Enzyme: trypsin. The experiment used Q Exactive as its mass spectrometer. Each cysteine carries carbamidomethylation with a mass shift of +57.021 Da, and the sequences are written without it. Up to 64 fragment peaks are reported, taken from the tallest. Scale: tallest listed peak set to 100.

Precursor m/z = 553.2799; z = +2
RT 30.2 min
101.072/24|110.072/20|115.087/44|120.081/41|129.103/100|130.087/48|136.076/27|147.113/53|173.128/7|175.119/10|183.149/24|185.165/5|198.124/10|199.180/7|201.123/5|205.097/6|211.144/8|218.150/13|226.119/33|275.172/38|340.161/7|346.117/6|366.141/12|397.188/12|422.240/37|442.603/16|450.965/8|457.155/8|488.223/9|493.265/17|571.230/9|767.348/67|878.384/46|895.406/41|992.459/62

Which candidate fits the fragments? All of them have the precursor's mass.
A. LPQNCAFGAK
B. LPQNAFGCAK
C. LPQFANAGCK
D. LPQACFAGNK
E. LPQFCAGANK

A
Per candidate, the matched b and y ions number 8 for A, 6 for B, 5 for C, 5 for D and 5 for E.

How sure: secure, 99%
Interpreted peaks:
- 129.10: y1-H2O
- 767.35: y7
- 992.46: y9
- 147.11: y1
- 130.09: y1-NH3
- 878.38: y8-NH3
- 895.41: y8
- 120.08: immonium F
- 275.17: y3
- 422.24: y4
- 226.12: int. PQ
- 183.15: a2
- 101.07: immonium Q
- 218.15: y2
- 198.12: int. PQ-CO
- 488.22: y9-NH3++
- 571.23: int. PQNCA
- 211.14: b2
- 340.16: int. PQN
- 346.12: int. NCA
- 205.10: int. FG
- 201.12: y2-NH3